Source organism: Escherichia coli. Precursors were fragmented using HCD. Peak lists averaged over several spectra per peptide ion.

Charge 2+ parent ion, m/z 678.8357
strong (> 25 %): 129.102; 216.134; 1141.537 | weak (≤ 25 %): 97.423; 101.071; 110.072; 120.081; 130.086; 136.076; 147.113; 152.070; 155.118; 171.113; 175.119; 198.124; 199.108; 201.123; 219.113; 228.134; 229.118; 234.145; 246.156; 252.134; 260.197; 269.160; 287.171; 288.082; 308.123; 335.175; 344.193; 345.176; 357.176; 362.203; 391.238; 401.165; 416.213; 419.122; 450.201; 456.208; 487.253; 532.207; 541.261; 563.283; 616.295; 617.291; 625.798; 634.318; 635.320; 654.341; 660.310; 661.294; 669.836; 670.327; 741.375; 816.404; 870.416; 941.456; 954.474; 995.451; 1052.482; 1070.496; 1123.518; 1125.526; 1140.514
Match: SKAEAESLY[Oxidation]QSK
Probability correct: 0.99
Modifications: oxidation on Y9 | Molecular formula: C57H93N15O23 | Calculated monoisotopic mass: 1355.6569 Da | Cleavages seen: 11 of 11
Assignments:
147.113  y1
234.145  y2
362.203  y3
541.261  y4
654.341  y5
741.375  y6
870.416  y7
941.456  y8
1070.496  y9
1141.537  y10
635.320  y11^2
216.134  b2
287.171  b3
416.213  b4
487.253  b5
616.295  b6
816.404  b8
1123.518  b10
129.102  y1-H2O
130.086  y1-NH3
344.193  y3-H2O
345.176  y3-NH3
1052.482  y9-H2O
198.124  b2-H2O
199.108  b2-NH3
269.160  b3-H2O
669.836  precursor-H2O^2
670.327  precursor-NH3^2
201.123  internal SL
308.123  internal Y[Oxidation]Q
401.165  internal AEAE
101.071  imm. Q
136.076  imm. Y
617.291  b6+i